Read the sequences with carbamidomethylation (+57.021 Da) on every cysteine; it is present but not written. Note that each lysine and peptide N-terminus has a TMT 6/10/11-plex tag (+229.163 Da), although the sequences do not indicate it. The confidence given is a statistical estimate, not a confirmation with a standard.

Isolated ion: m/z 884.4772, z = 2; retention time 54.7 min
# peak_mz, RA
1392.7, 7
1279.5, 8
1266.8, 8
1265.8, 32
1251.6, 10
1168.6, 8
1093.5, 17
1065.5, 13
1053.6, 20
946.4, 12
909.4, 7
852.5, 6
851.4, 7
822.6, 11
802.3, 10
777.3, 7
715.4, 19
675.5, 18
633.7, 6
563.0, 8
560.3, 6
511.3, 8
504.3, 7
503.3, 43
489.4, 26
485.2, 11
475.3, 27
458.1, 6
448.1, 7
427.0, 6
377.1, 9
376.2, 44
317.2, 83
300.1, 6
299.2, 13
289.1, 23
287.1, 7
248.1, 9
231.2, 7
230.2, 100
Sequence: SWPDSGSFWLK - 99%
Modifications: only the fixed ones; Calculated monoisotopic mass: 1766.9398 Da; Explained intensity: 69%; Bonds covered: 10 of 10; From protein: Lactase/phlorizin hydrolase (Lct, F8VPT3); Residues: 1717-1727; Organism: Mus musculus; Stretches of unproven order: none
What each peak is:
- b(1), 317.2
- y(1), 376.2
- b(2), 503.3
- y(9), 1265.8
- a(2), 475.3
- y(2), 489.4
- a(1), 289.1
- y(7), 1053.6
- b(4), 715.4
- y(3), 675.5
- b(8), 1093.5
- a(8), 1065.5
- b(7), 946.4
- y(4), 822.6
- b(2)-H2O, 485.2
- b(5), 802.3
- a(9), 1251.6
- y(1) iso1, 377.1
- y(9) iso1, 1266.8
- b(9), 1279.5
- y(8), 1168.6
- y(5), 909.4
- b(2) iso1, 504.3
- b(10), 1392.7

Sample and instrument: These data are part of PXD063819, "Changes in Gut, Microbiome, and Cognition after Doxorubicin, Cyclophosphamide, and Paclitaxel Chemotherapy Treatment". The sample under study is from Mus musculus. Proteins were proteolysed with trypsin. Which instrument? Orbitrap Eclipse. The fragment scans are low resolution (about ±0.5 m/z).